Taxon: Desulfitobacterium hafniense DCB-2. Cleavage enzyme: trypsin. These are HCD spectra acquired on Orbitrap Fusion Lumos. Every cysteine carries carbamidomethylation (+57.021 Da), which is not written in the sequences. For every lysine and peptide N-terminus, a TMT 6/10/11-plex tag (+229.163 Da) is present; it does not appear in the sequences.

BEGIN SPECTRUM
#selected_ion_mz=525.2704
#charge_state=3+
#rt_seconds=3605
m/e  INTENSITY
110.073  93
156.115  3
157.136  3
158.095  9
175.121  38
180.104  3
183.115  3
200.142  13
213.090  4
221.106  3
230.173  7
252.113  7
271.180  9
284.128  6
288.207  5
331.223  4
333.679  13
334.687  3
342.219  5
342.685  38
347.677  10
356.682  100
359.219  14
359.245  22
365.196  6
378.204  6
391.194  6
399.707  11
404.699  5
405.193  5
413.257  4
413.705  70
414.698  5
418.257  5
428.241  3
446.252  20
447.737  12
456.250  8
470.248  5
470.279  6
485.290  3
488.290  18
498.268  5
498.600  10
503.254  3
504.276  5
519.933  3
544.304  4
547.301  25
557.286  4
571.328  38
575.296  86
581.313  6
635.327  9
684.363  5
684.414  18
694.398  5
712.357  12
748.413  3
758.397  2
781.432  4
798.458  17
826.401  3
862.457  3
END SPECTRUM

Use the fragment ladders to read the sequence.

The precursor at m/z 525.2704 with charge 3+ has a neutral mass of 1572.789 Da.

In the y series, reading runs from the C-terminus and begins at water plus a proton (19.018):
y1 175.121: +156.103 = R
y2 288.207: +113.086 = L/I
y3 359.245: +71.038 = A
y4 488.290: +129.045 = E
y5 635.327: +147.037 = M(+15.99)
y6 748.413: +113.086 = L/I
y7 862.457: +114.044 = N
Beyond the last y ion, up to the whole peptide (MH+): 711.34 = an unread stretch

Beginning at a proton (1.007), read the b ions from the N-terminus:
b1 359.219: +358.212 = E with the terminal +229.16
b2 446.252: +87.033 = S
b3 575.296: +129.044 = E
b4 712.357: +137.061 = H
b5 826.401: +114.044 = N

It matches ESEHNIM[Oxidation]EALR, which is 1572.777 Da by calculation. Note that the steps do not separate L from I.

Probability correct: 99%
Annotation:
| m/z | ion |
|---|---|
| 110.073 | imm(H) |
| 158.095 | y1-NH3 |
| 175.121 | y1 |
| 230.173 | cleaved tag |
| 252.113 | internal HN |
| 271.180 | y2-NH3 |
| 288.207 | y2 |
| 331.223 | a1 |
| 342.219 | y3-NH3 |
| 347.677 | b4-H2O++ |
| 356.682 | b4++ |
| 359.219 | b1 |
| 359.245 | y3 |
| 365.196 | internal HNI |
| 404.699 | b5-H2O++ |
| 405.193 | b5-NH3++ |
| 413.705 | b5++ |
| 418.257 | a2 |
| 428.241 | b2-H2O |
| 446.252 | b2 |
| 470.248 | b6++ |
| 470.279 | y4-H2O |
| 488.290 | y4 |
| 547.301 | a3 |
| 557.286 | b3-H2O |
| 571.328 | y5-CH4SO |
| 575.296 | b3 |
| 635.327 | y5 |
| 684.363 | a4 |
| 684.414 | y6-CH4SO |
| 712.357 | b4 |
| 748.413 | y6 |
| 798.458 | y7-CH4SO |
| 826.401 | b5 |
| 862.457 | y7 |